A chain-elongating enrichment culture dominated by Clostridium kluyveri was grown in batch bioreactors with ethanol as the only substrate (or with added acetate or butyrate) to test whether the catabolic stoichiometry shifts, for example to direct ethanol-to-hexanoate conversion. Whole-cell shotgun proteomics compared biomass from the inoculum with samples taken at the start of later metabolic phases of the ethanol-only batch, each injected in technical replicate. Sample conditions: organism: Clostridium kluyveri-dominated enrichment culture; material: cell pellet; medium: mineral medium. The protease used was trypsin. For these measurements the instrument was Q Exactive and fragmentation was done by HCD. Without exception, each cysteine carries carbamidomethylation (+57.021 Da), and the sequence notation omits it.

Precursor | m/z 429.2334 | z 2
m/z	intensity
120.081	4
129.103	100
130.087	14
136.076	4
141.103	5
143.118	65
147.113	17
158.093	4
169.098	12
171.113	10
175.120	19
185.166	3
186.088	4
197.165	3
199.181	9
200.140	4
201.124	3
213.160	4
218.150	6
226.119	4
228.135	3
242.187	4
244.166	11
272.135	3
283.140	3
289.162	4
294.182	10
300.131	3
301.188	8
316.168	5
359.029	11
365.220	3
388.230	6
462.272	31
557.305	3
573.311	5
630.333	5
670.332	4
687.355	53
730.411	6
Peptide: GIGGGQVNR, probability 0.99
Formula: C34H60N14O12 | Monoisotopic mass: 856.4515 Da | Error: +0.9 ppm | Share of listed intensity explained: 40% | Backbone bonds with an ion: 6 of 8
Peak annotations:
a2 143.118
y1-17 158.093
b2 171.113
y1 175.120
a3 200.140
b3 228.135
y2-17 272.135
y2 289.162
int(GGGQ) 300.131
y3 388.230
y5 573.311
y6 630.333
y7-17 670.332
y7 687.355